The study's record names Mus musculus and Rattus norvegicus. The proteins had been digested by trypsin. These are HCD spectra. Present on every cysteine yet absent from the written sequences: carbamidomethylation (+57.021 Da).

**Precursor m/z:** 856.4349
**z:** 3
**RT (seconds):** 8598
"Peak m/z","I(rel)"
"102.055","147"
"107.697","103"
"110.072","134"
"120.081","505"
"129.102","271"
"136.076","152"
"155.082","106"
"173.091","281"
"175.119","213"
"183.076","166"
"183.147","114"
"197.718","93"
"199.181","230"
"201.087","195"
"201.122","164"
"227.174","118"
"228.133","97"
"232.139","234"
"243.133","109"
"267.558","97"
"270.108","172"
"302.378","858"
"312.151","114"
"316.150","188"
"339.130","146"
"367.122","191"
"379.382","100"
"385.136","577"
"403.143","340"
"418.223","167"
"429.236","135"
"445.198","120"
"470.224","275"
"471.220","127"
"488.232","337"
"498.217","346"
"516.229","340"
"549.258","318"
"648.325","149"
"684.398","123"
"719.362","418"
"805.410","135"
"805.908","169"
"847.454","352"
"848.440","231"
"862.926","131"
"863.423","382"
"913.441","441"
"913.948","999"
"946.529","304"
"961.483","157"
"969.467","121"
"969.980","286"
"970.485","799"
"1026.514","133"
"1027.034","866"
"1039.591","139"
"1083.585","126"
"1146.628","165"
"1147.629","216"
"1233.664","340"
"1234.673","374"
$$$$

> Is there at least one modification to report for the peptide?
No reportable modification.

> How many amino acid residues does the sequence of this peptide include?
The peptide is 23 residues long.

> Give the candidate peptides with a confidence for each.
EASDIILTDDNFSSIVKAVMWGR (prob. 99%)

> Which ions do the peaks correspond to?
102.055 a1; 120.081 Imm-F; 173.091 a2; 175.119 y1; 183.076 b2-H2O; 199.181 internal II-CO; 201.087 b2; 201.122 internal SI; 227.174 internal II; 232.139 y2; 270.108 b3-H2O; 316.150 y5-NH3++; 385.136 b4-H2O; 403.143 b4; 418.223 y3; 429.236 internal SDII; 445.198 internal LTDD; 488.232 a5; 498.217 b5-H2O; 516.229 b5; 549.258 y4; 648.325 y5; 719.362 y6; 805.410 y14++; 805.908 y14++ iso1; 847.454 y7; 862.926 y15++; 913.441 y16++; 946.529 y8; 961.483 y17-NH3++; 969.980 y17++; 1026.514 y18++; 1146.628 y10; 1147.629 y10 iso1; 1233.664 y11; 1234.673 y11 iso1

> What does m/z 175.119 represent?
It is y1 at m/z 175.119: the last residue (R), charge 1+.

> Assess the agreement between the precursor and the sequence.
Referenced to the computed m/z of 856.4319, the error is +3.6 ppm.